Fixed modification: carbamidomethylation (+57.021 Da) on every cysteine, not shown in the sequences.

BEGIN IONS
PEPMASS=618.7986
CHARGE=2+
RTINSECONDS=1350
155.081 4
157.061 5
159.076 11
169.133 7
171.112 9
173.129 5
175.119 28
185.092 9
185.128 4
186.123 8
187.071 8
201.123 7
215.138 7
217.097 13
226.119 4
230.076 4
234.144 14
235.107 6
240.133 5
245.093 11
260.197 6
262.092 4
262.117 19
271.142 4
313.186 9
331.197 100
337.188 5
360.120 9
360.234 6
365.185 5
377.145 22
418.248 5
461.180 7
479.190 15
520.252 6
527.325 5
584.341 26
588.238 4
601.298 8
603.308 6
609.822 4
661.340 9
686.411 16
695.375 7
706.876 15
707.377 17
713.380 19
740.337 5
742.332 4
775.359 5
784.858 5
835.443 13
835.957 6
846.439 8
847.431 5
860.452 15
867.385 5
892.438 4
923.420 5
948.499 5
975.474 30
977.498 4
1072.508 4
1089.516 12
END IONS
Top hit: FNDFEGPVPSK - 0.99
Modifications: none
Molecular formula: C57H81N13O18
Calculated mass: 1235.5823 Da
Matched intensity: 50%
Precursor neutral mass: 1235.583 Da
Peak assignments: y2 234.14, y3 331.20, y6 584.34, y7 713.38, y8 860.45, y9 975.47, y10 1089.52, b2 262.12, b3 377.15, y3-H2O 313.19, y7-H2O 695.38, b2-NH3 245.09, b3-NH3 360.12, internal GP 155.08, internal EG-CO 159.08, internal PS 185.09, internal EG 187.07, internal ND 230.08

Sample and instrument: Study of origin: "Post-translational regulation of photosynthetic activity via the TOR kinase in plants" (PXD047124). Sample source (organism): Nicotiana benthamiana. Conditions of this sample: material: leaf. Protein cleavage by trypsin. Note that the data were acquired on Q Exactive with HCD fragmentation.